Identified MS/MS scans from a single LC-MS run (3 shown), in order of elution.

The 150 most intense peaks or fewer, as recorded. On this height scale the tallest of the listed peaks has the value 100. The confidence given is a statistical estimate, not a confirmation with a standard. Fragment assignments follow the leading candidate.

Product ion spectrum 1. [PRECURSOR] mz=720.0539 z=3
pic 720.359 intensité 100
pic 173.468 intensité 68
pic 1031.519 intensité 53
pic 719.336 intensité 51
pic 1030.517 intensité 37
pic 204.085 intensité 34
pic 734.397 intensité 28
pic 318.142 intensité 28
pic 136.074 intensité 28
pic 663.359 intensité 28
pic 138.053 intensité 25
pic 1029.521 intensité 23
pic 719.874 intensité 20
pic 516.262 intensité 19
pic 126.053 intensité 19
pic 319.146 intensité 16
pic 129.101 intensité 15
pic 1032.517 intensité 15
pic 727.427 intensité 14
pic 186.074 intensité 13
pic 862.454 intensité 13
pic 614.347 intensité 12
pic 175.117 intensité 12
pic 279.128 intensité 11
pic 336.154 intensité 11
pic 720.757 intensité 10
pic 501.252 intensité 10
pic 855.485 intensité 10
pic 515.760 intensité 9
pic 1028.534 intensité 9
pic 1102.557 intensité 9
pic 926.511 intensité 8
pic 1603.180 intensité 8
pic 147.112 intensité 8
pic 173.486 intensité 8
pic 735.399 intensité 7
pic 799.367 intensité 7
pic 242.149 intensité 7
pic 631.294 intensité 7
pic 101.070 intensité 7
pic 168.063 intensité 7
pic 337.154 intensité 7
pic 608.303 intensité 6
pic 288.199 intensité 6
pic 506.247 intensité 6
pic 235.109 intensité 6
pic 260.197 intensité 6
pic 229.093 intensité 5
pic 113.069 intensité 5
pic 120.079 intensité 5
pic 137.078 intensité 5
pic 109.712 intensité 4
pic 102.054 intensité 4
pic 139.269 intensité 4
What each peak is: 147.112 = y1 | 260.197 = y2 | 663.359 = y7 | 734.397 = y8 | 862.454 = y9 | 614.347 = b6 | 727.427 = b7 | 855.485 = b8 | 926.511 = b9 | 129.101 = y1-H2O | 608.303 = y12-NH3^2+ | 101.070 = immonium Q | 102.054 = immonium E | 735.399 = y8 iso1
Ranked matches:
  KTAAELLQAQNQQAGSSATLK (90%)
Bonds covered: 9 of 20

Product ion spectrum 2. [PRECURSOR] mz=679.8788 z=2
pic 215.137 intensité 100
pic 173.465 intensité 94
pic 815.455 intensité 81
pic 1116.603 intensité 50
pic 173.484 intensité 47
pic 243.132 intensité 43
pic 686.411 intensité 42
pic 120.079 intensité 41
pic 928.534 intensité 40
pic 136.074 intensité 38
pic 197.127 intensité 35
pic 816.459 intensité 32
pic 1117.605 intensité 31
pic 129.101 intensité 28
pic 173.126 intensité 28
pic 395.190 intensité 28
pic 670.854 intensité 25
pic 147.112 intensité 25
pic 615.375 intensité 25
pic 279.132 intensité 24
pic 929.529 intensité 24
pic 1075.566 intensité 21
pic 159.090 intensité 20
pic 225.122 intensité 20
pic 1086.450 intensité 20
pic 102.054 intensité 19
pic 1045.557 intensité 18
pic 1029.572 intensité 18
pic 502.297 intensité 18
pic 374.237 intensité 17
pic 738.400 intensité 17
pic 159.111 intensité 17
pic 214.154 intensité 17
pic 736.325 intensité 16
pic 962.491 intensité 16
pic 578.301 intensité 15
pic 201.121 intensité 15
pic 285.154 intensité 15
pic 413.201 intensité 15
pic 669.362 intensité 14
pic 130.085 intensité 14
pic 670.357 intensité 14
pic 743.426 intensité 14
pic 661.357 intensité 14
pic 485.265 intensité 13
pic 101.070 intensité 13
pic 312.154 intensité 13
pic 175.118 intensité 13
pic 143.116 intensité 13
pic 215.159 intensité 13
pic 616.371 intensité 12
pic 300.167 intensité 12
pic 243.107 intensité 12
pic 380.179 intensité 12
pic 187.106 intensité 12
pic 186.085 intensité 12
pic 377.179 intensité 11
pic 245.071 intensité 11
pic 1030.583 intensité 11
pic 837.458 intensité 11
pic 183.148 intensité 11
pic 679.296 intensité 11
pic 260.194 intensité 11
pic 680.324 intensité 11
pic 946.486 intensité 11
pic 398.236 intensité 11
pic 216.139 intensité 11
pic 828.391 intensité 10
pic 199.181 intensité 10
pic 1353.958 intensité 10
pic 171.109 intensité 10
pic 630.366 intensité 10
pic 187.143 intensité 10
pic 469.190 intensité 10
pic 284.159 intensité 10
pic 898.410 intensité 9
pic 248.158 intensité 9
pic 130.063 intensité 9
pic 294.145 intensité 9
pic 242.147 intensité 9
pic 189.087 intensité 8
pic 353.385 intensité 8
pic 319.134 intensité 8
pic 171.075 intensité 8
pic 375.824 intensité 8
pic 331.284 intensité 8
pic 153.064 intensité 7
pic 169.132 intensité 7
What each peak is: 147.112 = y1 | 260.194 = y2 | 374.237 = y3 | 502.297 = y4 | 615.375 = y5 | 686.411 = y6 | 815.455 = y7 | 928.534 = y8 | 1029.572 = y9 | 1116.603 = y10 | 243.132 = b2 | 129.101 = y1-H2O | 130.085 = y1-NH3 | 485.265 = y4-NH3 | 225.122 = b2-H2O | 312.154 = b3-H2O | 413.201 = b4-H2O | 102.054 = a1 | 215.137 = a2 | 101.070 = immonium Q | 216.139 = a2 iso1 | 816.459 = y7 iso1 | 1030.583 = y9 iso1 | 1117.605 = y10 iso1
Ranked matches:
  ELSTLEALQNLK (99%)
Bonds covered: 10 of 11; From protein: Acidic leucine-rich nuclear phosphoprotein 32 family member (ROHU_020723, A0A498N3E4); Position in protein: 102-113

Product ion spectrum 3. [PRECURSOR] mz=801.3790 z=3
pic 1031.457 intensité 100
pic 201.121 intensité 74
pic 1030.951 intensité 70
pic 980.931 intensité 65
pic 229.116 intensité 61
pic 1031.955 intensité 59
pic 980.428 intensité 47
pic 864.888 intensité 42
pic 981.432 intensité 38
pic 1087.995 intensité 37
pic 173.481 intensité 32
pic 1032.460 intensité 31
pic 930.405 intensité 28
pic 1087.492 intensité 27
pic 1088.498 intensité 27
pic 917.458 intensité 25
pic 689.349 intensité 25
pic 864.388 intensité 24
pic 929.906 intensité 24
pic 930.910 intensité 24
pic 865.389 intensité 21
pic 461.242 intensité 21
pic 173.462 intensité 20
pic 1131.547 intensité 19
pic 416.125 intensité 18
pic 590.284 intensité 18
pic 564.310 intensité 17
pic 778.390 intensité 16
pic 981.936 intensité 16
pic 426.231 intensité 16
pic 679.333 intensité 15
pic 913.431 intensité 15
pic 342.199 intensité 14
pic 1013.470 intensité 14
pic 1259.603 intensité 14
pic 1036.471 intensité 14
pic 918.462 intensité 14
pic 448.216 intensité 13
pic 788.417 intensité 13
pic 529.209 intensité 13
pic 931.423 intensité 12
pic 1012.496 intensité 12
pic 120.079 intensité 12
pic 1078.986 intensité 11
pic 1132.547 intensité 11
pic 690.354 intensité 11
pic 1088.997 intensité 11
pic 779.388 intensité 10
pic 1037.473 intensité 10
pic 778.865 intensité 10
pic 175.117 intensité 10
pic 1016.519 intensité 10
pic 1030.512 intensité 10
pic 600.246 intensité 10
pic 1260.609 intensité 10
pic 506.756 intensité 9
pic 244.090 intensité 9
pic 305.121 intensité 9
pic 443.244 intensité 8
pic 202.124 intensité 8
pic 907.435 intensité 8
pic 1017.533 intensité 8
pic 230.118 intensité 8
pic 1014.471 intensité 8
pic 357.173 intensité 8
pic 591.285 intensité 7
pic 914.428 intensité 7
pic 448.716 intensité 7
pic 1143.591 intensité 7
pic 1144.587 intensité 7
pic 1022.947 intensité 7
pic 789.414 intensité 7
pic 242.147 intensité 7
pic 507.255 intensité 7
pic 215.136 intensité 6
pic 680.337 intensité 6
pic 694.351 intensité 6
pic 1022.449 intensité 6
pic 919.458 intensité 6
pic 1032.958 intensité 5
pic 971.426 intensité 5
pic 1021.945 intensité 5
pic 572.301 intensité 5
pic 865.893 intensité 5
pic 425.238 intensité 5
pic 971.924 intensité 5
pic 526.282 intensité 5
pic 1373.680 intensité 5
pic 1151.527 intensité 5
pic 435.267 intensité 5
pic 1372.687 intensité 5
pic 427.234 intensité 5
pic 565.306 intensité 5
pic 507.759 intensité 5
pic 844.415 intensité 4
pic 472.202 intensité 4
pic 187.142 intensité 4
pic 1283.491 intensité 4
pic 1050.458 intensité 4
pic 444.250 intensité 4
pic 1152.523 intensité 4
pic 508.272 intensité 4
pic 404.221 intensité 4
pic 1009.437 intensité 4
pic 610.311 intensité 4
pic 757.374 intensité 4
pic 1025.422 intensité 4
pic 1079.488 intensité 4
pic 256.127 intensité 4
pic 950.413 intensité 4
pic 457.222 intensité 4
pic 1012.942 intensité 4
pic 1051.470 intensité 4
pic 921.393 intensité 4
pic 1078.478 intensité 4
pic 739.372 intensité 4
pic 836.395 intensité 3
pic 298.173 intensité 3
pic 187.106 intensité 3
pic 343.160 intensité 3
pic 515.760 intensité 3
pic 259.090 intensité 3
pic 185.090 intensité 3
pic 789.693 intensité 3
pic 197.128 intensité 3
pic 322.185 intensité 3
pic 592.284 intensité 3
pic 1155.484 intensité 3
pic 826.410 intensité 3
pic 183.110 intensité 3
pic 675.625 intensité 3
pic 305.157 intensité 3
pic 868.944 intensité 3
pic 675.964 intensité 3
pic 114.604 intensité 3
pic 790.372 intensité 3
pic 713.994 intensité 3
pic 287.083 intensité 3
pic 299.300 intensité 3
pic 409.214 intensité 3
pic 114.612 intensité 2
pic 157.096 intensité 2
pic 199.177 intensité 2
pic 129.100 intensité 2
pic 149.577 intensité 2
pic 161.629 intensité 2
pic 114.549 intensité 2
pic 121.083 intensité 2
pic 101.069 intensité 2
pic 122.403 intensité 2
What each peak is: 175.117 = y1 | 322.185 = y2 | 435.267 = y3 | 564.310 = y4 | 679.333 = y5 | 907.435 = y7 | 864.388 = y14^2+ | 929.906 = y15^2+ | 980.428 = y16^2+ | 1030.951 = y17^2+ | 1087.492 = y18^2+ | 229.116 = b2 | 342.199 = b3 | 443.244 = b4 | 305.157 = y2-NH3 | 921.393 = y15-NH3^2+ | 971.426 = y16-H2O^2+ | 1021.945 = y17-H2O^2+ | 1078.986 = y18-NH3^2+ | 425.238 = b4-H2O | 526.282 = b5-H2O | 201.121 = a2 | 457.222 = internal VDEL | 120.079 = immonium F | 121.083 = immonium F iso1 | 202.124 = a2 iso1 | 230.118 = b2 iso1 | 444.250 = b4 iso1 | 680.337 = y5 iso1 | 864.888 = y14^2+ iso1 | 865.389 = y14^2+ iso2 | 865.893 = y14^2+ iso3 | 930.405 = y15^2+ iso1 | 930.910 = y15^2+ iso2 | 971.924 = y16-H2O^2+ iso1 | 980.931 = y16^2+ iso1 | 981.432 = y16^2+ iso2 | 981.936 = y16^2+ iso3 | 1022.449 = y17-H2O^2+ iso1 | 1022.947 = y17-H2O^2+ iso2 | 1031.457 = y17^2+ iso1 | 1031.955 = y17^2+ iso2 | 1032.460 = y17^2+ iso3 | 1079.488 = y18-NH3^2+ iso1 | 1087.995 = y18^2+ iso1 | 1088.498 = y18^2+ iso2 | 1088.997 = y18^2+ iso3
Ranked matches:
  DLLTTMGDRFTDEEVDELFR (99%)
Bonds covered: 11 of 19

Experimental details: The material is from Labeo rohita. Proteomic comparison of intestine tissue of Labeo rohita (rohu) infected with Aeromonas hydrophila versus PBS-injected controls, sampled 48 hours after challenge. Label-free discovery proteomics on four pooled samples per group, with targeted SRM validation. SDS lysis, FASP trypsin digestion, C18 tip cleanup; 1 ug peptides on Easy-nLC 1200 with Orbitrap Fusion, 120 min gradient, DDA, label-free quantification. Sample conditions: material: intestine tissue; treatment: vehicle (PBS injection); time: 48 hours post infection. Digest: trypsin. Fragmentation by HCD; spectra measured on Orbitrap Fusion.